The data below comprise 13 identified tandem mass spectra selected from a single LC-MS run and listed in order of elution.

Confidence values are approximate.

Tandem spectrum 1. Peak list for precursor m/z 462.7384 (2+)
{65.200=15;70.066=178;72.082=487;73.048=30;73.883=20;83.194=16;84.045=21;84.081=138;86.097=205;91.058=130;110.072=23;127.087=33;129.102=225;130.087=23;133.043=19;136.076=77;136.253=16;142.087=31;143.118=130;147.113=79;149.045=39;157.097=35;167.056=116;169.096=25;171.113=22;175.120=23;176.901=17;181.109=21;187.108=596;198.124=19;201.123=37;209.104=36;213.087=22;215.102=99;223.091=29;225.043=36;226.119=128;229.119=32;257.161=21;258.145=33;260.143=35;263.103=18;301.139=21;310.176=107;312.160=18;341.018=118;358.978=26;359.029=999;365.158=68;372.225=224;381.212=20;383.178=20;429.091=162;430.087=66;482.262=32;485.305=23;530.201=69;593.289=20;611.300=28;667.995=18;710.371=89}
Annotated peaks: 187.108 a2; 72.082 imm. V; 129.102 y1-18; 84.081 imm. K-17; 310.176 y2; 215.102 b2; 710.371 y6; 147.113 y1; 136.076 imm. Y; 482.262 y4; 611.300 y5; 130.087 y1-17; 84.045 imm. E-18; 381.212 y3; 593.289 y5-18
Putative peptide: DVVETAYK
Estimated probability: 0.99
Chemical formula: C41H65N9O15 | Residues whose order the peaks leave open: D1-V2

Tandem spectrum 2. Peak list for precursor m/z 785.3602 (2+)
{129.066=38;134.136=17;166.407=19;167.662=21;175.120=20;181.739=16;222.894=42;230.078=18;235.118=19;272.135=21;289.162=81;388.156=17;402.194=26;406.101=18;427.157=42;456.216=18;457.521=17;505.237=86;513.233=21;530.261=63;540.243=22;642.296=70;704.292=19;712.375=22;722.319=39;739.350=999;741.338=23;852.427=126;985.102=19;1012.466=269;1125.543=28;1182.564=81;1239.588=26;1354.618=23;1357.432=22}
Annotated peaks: 739.350 y6; 1012.466 y8; 852.427 y7; 505.237 y4; 1182.564 y10; 289.162 y2; 642.296 y5; 427.157 b6-18; 722.319 y6-17; 129.066 b2; 1125.543 y9; 1239.588 y11; 1354.618 y12; 540.243 b7-18; 272.135 y2-17; 175.120 y1; 235.118 PH internal; 230.078 DGG internal
Putative peptide: GASDGGIC[+57.0215]IPHSENR
Estimated probability: 0.99
Chemical formula: C62H100N22O24S | Residues whose order the peaks leave open: G1-A2, S12-E13

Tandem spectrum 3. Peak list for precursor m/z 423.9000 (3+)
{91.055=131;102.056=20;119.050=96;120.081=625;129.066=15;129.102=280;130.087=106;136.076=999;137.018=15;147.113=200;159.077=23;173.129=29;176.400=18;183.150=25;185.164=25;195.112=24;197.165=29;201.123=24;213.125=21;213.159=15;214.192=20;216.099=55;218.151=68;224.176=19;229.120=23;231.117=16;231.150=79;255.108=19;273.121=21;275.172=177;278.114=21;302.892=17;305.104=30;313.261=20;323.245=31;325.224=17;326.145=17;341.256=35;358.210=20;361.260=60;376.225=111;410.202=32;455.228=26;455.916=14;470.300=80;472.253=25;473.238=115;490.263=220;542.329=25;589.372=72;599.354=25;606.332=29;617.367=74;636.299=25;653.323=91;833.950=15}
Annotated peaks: 136.076 imm. Y; 120.081 imm. F; 129.102 y1-18; 490.263 y5; 147.113 y1; 275.172 y3; 473.238 y5-17; 130.087 y1-17; 653.323 y6; 470.300 b4; 617.367 b5; 589.372 a5; 218.151 y2; 216.099 NT internal; 341.256 b3; 323.245 b3-18; 472.253 y5-18; 636.299 y6-17; 185.164 IV-28 internal; 599.354 b5-18; 201.123 y2-17; 159.077 TG internal; 229.120 VE internal; 273.121 NTG internal; 278.114 YN internal; 313.261 a3; 214.192 a2; 102.056 imm. E; 358.210 y4-18; 224.176 b2-18; 255.108 NTG-18 internal; 129.066 GA internal; 213.159 IV internal
Putative peptide: KIVEFYNTGAK
Estimated probability: 0.99
Chemical formula: C59H92N14O17 | Residues whose order the peaks leave open: K1-V3, N7-T8

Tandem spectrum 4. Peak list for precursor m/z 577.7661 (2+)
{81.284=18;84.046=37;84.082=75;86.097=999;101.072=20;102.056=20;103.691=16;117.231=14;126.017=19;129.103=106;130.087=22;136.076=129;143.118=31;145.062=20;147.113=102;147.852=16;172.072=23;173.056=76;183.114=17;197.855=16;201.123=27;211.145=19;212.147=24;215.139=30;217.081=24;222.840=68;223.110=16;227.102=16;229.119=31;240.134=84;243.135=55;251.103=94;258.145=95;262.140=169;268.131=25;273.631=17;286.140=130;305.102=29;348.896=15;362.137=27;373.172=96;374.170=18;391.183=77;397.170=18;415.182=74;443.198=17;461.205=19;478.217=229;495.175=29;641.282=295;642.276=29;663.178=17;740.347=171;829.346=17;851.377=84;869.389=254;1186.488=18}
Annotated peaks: 86.097 imm. L/I; 641.282 y5; 869.389 y7; 478.217 y4; 740.347 y6; 262.140 y2; 286.140 b3; 136.076 imm. Y; 129.103 y1-18; 147.113 y1; 373.172 y3-18; 258.145 a3; 251.103 YS internal; 851.377 y7-18; 391.183 y3; 173.056 b2; 84.082 imm. K-17; 415.182 b4; 243.135 IE internal; 84.046 imm. E-18; 229.119 EV internal; 215.139 IE-28 internal; 495.175 YSED internal; 201.123 EV-28 internal; 268.131 b3-18; 217.081 SE internal; 130.087 y1-17; 102.056 imm. E; 145.062 a2; 397.170 b4-18; 223.110 YS-28 internal
Putative peptide: DGIEVYSEDK
Estimated probability: 0.99
Chemical formula: C49H75N11O21 | Residues whose order the peaks leave open: D1-G2

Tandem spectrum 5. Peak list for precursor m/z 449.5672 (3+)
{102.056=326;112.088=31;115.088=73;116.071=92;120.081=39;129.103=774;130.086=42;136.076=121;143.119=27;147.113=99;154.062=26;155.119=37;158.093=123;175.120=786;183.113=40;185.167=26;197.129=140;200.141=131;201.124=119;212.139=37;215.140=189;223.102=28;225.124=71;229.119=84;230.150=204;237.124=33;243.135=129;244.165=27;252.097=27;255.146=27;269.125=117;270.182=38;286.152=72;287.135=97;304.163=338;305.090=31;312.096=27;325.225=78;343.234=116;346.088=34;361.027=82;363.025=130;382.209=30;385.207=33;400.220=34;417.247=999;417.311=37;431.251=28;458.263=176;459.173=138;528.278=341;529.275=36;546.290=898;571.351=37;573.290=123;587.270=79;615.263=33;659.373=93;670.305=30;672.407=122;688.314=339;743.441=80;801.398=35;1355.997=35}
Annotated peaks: 417.247 y3; 546.290 y4; 175.120 y1; 528.278 y4-18; 688.314 b6; 304.163 y2; 102.056 imm. E; 230.150 b2; 215.140 LE-28 internal; 458.263 b4; 459.173 LDDD internal; 243.135 LE internal; 573.290 b5; 158.093 y1-17; 201.124 LD-28 internal; 343.234 b3; 287.135 y2-17; 659.373 y5; 229.119 LD internal; 325.225 b3-18; 286.152 y2-18; 225.124 LE-18 internal; 212.139 b2-18; 801.398 b7; 346.088 DDD internal; 400.220 y3-17; 112.088 imm. R-17; 670.305 b6-18
Putative peptide: TKLDDDLELER
Estimated probability: 0.98
Chemical formula: C56H95N15O23 | Residues whose order the peaks leave open: T1-K2

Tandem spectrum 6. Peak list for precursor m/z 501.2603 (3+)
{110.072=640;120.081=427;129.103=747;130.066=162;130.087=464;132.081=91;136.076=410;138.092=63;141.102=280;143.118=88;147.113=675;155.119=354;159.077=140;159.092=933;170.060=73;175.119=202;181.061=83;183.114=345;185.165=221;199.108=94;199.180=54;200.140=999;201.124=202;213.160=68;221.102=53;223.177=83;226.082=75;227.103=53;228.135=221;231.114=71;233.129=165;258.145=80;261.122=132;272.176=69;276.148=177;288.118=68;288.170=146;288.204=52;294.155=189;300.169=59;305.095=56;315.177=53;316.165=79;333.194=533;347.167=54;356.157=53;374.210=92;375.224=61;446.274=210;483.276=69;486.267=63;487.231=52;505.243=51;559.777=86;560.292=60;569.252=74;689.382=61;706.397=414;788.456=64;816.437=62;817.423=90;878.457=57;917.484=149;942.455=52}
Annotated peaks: 200.140 a2; 159.092 imm. W; 129.103 y1-18; 147.113 y1; 110.072 imm. H; 333.194 y2; 130.087 y1-17; 706.397 y5; 136.076 imm. Y; 228.135 b2; 446.274 y3; 294.155 GVH internal; 233.129 PY-28 internal; 917.484 y7-64; 261.122 PY internal; 374.210 PYL internal; 817.423 y6-17; 559.777 y8^2+; 316.165 y2-17; 272.176 LW-28 internal; 560.292 PYLW internal; 300.169 LW internal
Putative peptide: NLGVHM[+15.9949]QPYLWK
Estimated probability: 0.99
Chemical formula: C70H104N18O17S | Residues whose order the peaks leave open: N1-L2, G3-V4, H5-Q7, P8-Y9

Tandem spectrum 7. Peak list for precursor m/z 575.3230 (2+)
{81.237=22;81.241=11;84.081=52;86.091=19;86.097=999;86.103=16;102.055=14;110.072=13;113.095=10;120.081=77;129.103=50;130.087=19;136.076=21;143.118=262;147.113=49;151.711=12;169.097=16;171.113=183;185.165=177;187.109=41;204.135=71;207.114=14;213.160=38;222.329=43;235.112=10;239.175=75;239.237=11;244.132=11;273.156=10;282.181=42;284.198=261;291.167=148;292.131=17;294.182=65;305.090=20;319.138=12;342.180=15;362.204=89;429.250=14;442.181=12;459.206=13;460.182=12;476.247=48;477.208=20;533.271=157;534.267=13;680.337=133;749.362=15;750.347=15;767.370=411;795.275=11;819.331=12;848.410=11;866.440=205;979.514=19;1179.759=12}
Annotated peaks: 86.097 imm. L/I; 767.370 y8; 143.118 a2; 284.198 b3; 866.440 y9; 171.113 b2; 185.165 IV-28 internal; 533.271 y6; 291.167 y3; 680.337 y7; 362.204 y4; 120.081 imm. F; 204.135 y2; 84.081 imm. K-17; 129.103 y1-18; 147.113 y1; 476.247 y5; 187.109 y2-17; 213.160 IV internal; 130.087 y1-17; 979.514 y10; 292.131 SFG internal; 749.362 y8-18; 750.347 y8-17; 319.138 FGN internal; 273.156 y3-18
Putative peptide: GLIVSFGNASGK
Estimated probability: 0.90
Chemical formula: C51H84N14O16 | Residues whose order the peaks leave open: G1-L2

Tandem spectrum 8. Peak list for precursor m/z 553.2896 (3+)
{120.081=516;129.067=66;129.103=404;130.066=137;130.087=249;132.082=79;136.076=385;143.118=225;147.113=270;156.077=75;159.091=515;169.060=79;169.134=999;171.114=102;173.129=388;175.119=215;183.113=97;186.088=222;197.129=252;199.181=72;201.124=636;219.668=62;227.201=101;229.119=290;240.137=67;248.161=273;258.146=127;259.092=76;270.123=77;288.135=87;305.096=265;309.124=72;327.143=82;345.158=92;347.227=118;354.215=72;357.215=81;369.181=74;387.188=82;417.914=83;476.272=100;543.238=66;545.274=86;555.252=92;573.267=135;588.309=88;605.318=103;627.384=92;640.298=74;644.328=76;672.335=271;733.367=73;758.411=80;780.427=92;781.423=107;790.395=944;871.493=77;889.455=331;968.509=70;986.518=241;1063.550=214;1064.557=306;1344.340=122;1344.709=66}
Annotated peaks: 790.395 y7; 201.124 a2; 159.091 imm. W; 129.103 y1-18; 889.455 y8; 229.119 b2; 248.161 y2; 672.335 b6; 147.113 y1; 130.087 y1-17; 986.518 y9; 573.267 b5; 258.146 TGV internal; 347.227 y3; 605.318 y5; 476.272 y4; 555.252 b5-18; 345.158 WTG internal; 545.274 a5; 327.143 WTG-18 internal; 387.188 y7-17^2+; 640.298 PVGQEE internal; 733.367 y6; 968.509 y9-18; 240.137 TGV-18 internal
Putative peptide: VEWTGVPVGQEEVTK
Estimated probability: 0.99
Chemical formula: C74H116N18O25 | Residues whose order the peaks leave open: V1-E2, W3-G5

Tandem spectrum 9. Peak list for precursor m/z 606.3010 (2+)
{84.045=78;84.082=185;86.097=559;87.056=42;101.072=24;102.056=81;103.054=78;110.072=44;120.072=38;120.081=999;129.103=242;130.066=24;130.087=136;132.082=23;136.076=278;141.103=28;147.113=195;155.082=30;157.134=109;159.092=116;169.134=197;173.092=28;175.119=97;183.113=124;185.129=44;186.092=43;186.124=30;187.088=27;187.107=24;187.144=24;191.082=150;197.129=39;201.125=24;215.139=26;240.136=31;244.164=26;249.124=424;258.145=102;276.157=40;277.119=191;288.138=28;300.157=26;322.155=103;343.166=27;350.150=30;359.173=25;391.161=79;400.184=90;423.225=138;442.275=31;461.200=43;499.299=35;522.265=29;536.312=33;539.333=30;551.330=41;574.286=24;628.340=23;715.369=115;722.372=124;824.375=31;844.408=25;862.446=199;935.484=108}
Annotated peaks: 120.081 imm. F; 86.097 imm. L/I; 249.124 a2; 129.103 y1-18; 147.113 y1; 277.119 b2; 84.082 imm. K-17; 423.225 y3; 130.087 y1-17; 722.372 y6; 157.134 AL-28 internal; 935.484 y8; 258.145 y2-18; 400.184 NVDA internal; 102.056 imm. E; 391.161 b3; 84.045 imm. E-18; 185.129 AL internal; 87.056 imm. N; 276.157 y2; 536.312 y4; 300.157 DAL internal
Putative peptide: FENVDALFEK
Estimated probability: 0.99
Chemical formula: C56H82N12O18 | Residues whose order the peaks leave open: F1-E2, D5-A6

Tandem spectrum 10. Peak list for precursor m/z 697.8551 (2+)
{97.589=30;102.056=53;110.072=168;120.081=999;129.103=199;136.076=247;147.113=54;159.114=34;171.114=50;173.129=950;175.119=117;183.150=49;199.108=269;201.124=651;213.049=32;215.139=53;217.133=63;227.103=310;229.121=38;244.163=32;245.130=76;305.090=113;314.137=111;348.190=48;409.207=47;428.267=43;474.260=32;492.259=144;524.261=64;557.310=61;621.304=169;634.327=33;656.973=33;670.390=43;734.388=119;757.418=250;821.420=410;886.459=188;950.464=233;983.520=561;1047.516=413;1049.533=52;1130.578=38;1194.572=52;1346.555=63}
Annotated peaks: 120.081 imm. F; 173.129 a2; 201.124 b2; 983.520 y9-64; 1047.516 y9; 821.420 y7; 227.103 PE internal; 199.108 PE-28 internal; 757.418 y7-64; 950.464 y8; 886.459 y8-64; 621.304 y5; 492.259 y4; 734.388 y6; 175.119 y1; 314.137 PES internal; 245.130 FP internal; 524.261 y9^2+; 217.133 FP-28 internal; 102.056 imm. E; 348.190 b3; 670.390 y6-64; 229.121 EV internal
Putative peptide: SIFPESLEVM[+15.9949]AR
Estimated probability: 0.99
Chemical formula: C61H99N15O20S | Residues whose order the peaks leave open: S1-I2, V9-A11

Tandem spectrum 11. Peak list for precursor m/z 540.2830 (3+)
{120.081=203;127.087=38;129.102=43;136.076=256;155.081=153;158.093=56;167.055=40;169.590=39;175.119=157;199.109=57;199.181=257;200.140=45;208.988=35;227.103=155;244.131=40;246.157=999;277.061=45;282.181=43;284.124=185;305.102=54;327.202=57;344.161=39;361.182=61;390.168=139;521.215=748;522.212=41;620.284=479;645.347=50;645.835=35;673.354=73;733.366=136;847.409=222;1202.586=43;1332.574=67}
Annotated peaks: 246.157 y2; 521.215 y4; 620.284 y5; 199.181 a2; 136.076 imm. Y; 847.409 y7; 284.124 GPE internal; 175.119 y1; 227.103 PE internal; 155.081 GP internal; 390.168 PEY internal; 733.366 y6; 673.354 b6; 361.182 y3; 199.109 PE-28 internal; 327.202 VNL internal; 158.093 y1-17; 344.161 y3-17; 127.087 GP-28 internal
Putative peptide: LLGPEYVNLVC[+57.0215]DAR
Estimated probability: 0.99
Chemical formula: C71H115N19O22S | Residues whose order the peaks leave open: L1-Y6

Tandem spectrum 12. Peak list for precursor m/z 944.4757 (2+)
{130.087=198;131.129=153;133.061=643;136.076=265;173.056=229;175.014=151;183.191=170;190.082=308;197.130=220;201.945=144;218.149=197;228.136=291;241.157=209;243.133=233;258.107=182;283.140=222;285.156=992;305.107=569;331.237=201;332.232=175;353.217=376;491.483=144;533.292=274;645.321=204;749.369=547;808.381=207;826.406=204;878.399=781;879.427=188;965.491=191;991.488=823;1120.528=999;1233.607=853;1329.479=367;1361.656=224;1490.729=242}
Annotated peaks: 1120.528 y10; 285.156 b3; 1233.607 y11; 991.488 y9; 878.399 y8; 749.369 y7; 228.136 b2; 533.292 y5; 1490.729 y13; 243.133 LE internal; 1361.656 y12; 645.321 y6-17; 331.237 y3; 130.087 y1-17; 218.149 y2; 879.427 y16-17^2+; 258.107 EQ internal
Putative peptide: LNGLEQLELESESDLAK
Estimated probability: 0.90
Chemical formula: C80H134N20O32 | Residues whose order the peaks leave open: L1-N2, S11-E12, S13-D14, A16-K17

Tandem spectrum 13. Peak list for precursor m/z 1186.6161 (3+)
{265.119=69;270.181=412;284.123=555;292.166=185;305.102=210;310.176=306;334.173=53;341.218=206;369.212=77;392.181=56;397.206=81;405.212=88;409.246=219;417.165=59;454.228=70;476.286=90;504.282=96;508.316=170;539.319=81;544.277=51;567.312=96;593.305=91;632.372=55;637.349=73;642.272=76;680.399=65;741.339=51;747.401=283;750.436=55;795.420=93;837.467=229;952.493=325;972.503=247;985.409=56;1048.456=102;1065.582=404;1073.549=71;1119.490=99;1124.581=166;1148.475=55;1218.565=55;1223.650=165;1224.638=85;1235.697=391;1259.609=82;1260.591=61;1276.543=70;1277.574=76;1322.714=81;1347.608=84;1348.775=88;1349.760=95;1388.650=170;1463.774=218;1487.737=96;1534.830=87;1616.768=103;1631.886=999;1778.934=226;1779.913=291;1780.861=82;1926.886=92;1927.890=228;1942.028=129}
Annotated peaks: 1631.886 y15; 284.123 PAD internal; 270.181 b3; 1065.582 y9; 1235.697 y11; 952.493 y8; 310.176 y2; 747.401 b7; 972.503 b9; 837.467 y7; 1778.934 y16; 409.246 y3; 1463.774 y13; 341.218 b4; 292.166 y2-18; 1388.650 b13; 508.316 y4; 1942.028 y17; 1616.768 b15; 504.282 b5; 567.312 PADLGI internal; 1487.737 b14; 1926.886 b17; 476.286 a5; 405.212 AVAY internal; 1348.775 y12; 1534.830 y14; 1259.609 b12; 397.206 PADL internal; 642.272 PQTGEE internal; 637.349 y5; 1073.549 b10; 454.228 PADLG internal; 392.181 VEY internal; 632.372 b6; 750.436 y6; 334.173 VAY internal
Putative peptide: VAVAYKDPQTGEEVEYFPADLGILDSLEVVYK
Estimated probability: 0.90
Chemical formula: C164H249N35O53 | Residues whose order the peaks leave open: V1-V3, P8-Q9, G11-E12, G22-I23, Y31-K32

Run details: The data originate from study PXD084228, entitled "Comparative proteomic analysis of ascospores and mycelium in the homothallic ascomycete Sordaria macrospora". The sample comes from Sordaria macrospora. Experimental condition: genotype: wild type; medium: SWG medium. Protease: trypsin. Acquired on Q Exactive HF with HCD.